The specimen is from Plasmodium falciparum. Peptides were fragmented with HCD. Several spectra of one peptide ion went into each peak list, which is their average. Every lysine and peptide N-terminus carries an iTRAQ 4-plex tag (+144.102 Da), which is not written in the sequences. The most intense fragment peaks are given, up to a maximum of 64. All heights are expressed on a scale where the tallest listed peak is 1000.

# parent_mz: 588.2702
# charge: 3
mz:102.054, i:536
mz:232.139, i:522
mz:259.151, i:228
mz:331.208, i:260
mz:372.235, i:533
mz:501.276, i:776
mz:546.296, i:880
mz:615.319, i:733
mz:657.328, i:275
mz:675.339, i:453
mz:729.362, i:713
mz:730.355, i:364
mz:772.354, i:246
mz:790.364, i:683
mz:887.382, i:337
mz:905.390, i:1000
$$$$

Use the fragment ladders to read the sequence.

Given a precursor m/z of 588.2702 and a charge of 3+, the neutral mass equals 1761.789 Da.

In the y series, reading runs from the C-terminus and begins at water plus a proton (19.018):
y2 232.139: +213.121 = perhaps G + R, or N + V (order unknown)
y3 331.208: +99.069 = V
y5 546.296: +215.088 = perhaps N + T, or Q + S (order unknown)
y6 675.339: +129.043 = E
y7 790.364: +115.025 = D
y8 905.390: +115.026 = D
What remains between the final y ion and the whole peptide (MH+)? 857.41 = residues left unassigned

b ladder from the N-terminus, baseline proton = 1.007:
b1 259.151: +258.144 = N with the terminal +144.10
b2 372.235: +113.084 = L/I
b3 501.276: +129.041 = E
b4 615.319: +114.043 = N
b5 729.362: +114.043 = N

b 729.362 plus y 905.390 differs from the neutral mass plus two protons by 129.05 = E

Partial sequence: NLENNEDDE[gap 215.088]V[gap 213.121]. L = Leu or Ile.

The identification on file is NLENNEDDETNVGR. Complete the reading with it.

215.088 Da is TN, whose residues add up to 215.091.
213.121 Da is GR, whose residues add up to 213.123.
Its calculated mass is 1761.789 Da, and the precursor gives 1761.789.

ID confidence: 99%
Peak labels: 905.390 (y8+); 546.296 (y5+); 501.276 (b3+); 615.319 (b4+); 729.362 (b5+); 790.364 (y7+); 102.054 (E immonium); 372.235 (b2+); 232.139 (y2+); 675.339 (y6+); 730.355 (b5+ isotope); 887.382 (y8-H2O+); 657.328 (y6-H2O+); 331.208 (y3+); 772.354 (y7-H2O+); 259.151 (b1+)